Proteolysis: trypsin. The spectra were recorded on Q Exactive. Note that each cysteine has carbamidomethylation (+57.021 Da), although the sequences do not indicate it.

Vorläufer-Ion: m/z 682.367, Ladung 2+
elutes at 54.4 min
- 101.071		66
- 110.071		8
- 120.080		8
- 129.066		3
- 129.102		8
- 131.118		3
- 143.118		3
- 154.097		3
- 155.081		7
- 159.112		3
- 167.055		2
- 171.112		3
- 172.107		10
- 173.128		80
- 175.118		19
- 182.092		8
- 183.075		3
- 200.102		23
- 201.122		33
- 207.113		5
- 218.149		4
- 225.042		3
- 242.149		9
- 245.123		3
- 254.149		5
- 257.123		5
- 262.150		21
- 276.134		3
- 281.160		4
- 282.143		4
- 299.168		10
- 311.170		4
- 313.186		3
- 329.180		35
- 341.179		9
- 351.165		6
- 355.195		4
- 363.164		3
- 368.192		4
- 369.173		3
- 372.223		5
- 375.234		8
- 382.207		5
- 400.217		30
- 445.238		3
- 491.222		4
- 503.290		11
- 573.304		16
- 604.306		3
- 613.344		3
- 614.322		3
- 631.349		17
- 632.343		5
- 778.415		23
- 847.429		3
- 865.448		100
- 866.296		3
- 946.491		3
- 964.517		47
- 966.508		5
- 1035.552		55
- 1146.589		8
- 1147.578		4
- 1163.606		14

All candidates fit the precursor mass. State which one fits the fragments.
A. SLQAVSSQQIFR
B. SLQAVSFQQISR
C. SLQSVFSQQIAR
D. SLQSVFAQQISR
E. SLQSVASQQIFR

B = SLQAVSFQQISR.

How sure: very strong
Matched peaks: 101.071 = imm. Q; 120.080 = imm. F; 143.118 = internal AV-CO; 171.112 = internal AV; 172.107 = internal QA-CO; 173.128 = a2; 175.118 = y1; 200.102 = internal QA; 201.122 = b2; 242.149 = internal LQ; 245.123 = y2-NH3; 257.123 = internal QQ; 262.150 = y2; 276.134 = internal FQ; 299.168 = internal QAV; 311.170 = b3-H2O; 313.186 = internal LQA; 329.180 = b3; 363.164 = internal SFQ; 372.223 = a4; 375.234 = y3; 382.207 = b4-H2O; 400.217 = b4; 491.222 = internal SFQQ; 503.290 = y4; 573.304 = y10-H2O^2; 613.344 = y5-H2O; 614.322 = y5-NH3; 631.349 = y5; 778.415 = y6; 847.429 = y7-H2O; 865.448 = y7; 964.517 = y8; 1035.552 = y9; 1146.589 = y10-NH3; 1163.606 = y10